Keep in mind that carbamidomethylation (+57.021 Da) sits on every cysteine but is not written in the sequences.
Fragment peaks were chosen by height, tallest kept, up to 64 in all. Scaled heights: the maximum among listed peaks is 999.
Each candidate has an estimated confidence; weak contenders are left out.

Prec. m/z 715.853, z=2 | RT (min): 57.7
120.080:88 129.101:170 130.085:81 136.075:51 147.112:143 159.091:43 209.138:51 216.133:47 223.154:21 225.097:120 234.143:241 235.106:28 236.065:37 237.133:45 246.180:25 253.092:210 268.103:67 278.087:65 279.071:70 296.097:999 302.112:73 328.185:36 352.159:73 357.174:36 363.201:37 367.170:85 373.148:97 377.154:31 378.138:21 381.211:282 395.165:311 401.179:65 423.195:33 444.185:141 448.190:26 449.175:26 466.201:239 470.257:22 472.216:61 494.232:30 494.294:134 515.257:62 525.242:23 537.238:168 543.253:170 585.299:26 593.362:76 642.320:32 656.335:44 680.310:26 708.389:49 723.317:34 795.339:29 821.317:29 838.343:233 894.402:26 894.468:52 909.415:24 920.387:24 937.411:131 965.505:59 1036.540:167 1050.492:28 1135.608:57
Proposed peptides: {"[Carbamyl]-DHVAAWDVIFSK": "very strong"}
Mods: carbamylation on the N-terminus; Formula: C66H95N17O19; Calculated mass: 1429.6990 Da; Share of listed intensity explained: 79%; Bond coverage: 10 of 11; From protein: Cholesterol side-chain cleavage enzyme, mitochondrial (CYP11A1, P05108); Residues the ladder does not order: D1-H2
Identified fragments:
120.080 88 F immonium
129.101 170 y1-18
130.085 81 y1-17
136.075 51 ?
147.112 143 y1
159.091 43 W immonium
209.138 51 int(HV-28)
216.133 47 y2-18
223.154 21 ?
225.097 120 ?
234.143 241 y2
235.106 28 int(FS)
236.065 37 ?
237.133 45 int(HV)
246.180 25 ?
253.092 210 ?
268.103 67 a2
278.087 65 b2-18
279.071 70 ?
296.097 999 b2
302.112 73 int(WD)
328.185 36 int(DVI)
352.159 73 ?
357.174 36 ?
363.201 37 y3-18
367.170 85 a3
373.148 97 int(AWD)
377.154 31 b3-18
378.138 21 ?
381.211 282 y3
395.165 311 b3
401.179 65 int(WDV)
423.195 33 ?
444.185 141 int(AAWD)
448.190 26 b4-18
449.175 26 ?
466.201 239 b4
470.257 22 ?
472.216 61 int(AWDV)
494.232 30 ?
494.294 134 y4
515.257 62 ?
525.242 23 ?
537.238 168 b5
543.253 170 ?
585.299 26 ?
593.362 76 y5
642.320 32 ?
656.335 44 ?
680.310 26 ?
708.389 49 y6
723.317 34 b6
795.339 29 ?
821.317 29 ?
838.343 233 b7
894.402 26 ?
894.468 52 y7
909.415 24 a8
920.387 24 ?
937.411 131 b8
965.505 59 y8
1036.540 167 y9
1050.492 28 b9
1135.608 57 y10

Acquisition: The sample material stems from Homo sapiens. Experimental condition: clinical group: histologically normal; time: fetal; material: testis; extract: basic reversed-phase peptide fractionation; method: basic reversed-phase fractionation, LTQ Orbitrap Elite; fraction: 24. Proteolysis: trypsin. The method of fragmentation was HCD.